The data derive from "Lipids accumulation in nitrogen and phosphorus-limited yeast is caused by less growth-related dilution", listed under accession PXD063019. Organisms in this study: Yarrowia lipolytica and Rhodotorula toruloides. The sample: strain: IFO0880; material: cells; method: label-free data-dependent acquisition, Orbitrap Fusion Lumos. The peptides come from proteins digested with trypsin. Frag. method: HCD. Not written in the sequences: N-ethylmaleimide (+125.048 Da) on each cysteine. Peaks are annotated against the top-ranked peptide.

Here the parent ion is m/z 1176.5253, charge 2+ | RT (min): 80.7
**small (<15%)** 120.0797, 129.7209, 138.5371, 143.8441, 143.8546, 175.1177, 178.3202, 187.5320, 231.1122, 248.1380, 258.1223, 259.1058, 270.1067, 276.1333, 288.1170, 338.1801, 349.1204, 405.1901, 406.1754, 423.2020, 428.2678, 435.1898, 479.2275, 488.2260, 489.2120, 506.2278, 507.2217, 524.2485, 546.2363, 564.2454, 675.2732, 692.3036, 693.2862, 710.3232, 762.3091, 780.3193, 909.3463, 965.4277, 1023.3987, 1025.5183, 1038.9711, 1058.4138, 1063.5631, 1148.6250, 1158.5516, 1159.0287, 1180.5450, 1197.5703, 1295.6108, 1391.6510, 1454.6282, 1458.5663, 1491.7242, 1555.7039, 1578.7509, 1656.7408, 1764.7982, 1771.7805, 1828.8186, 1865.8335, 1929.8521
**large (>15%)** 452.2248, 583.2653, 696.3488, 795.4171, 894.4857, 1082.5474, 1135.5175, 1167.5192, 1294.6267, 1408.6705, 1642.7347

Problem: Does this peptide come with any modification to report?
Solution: Yes. Present: oxidation on M8.

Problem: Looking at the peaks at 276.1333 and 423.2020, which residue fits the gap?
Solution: Taking the difference yields 147.0687, in agreement with phenylalanine (F), residue mass 147.0684.

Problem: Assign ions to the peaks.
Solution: 1294.63 y11, 696.35 y5, 1167.52 prec-H2O²⁺, 795.42 y6, 1082.55 y9, 583.27 y4, 1408.67 y12, 452.22 y3, 894.49 y7, 1642.73 y14, 423.20 b3, 276.13 b2, 507.22 b4-NH3, 1555.70 y13, 120.08 F immonium, 1197.57 y10, 175.12 y1, 338.18 y2, 248.14 a2, 1025.52 y8, 435.19 int. FTGE, 288.12 int. TGE, 1058.41 b9, 693.29 b6-NH3, 1038.97 y18²⁺, 406.18 b3-NH3, 258.12 b2-H2O, 692.30 b6-H2O, 1929.85 y17, 564.25 b5-NH3, 965.43 y17²⁺, 1391.65 y12-NH3, 780.32 b7-NH3, 1764.80 y16-CH4SO, 1771.78 y15, 405.19 b3-H2O, 1180.55 y10-NH3, 524.25 b4, 1458.57 b13, 270.11 int. PDG, 259.11 b2-NH3

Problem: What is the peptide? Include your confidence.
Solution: {"QFFTGESM[Oxidation]NPDGMVVLMNYR": "very strong"}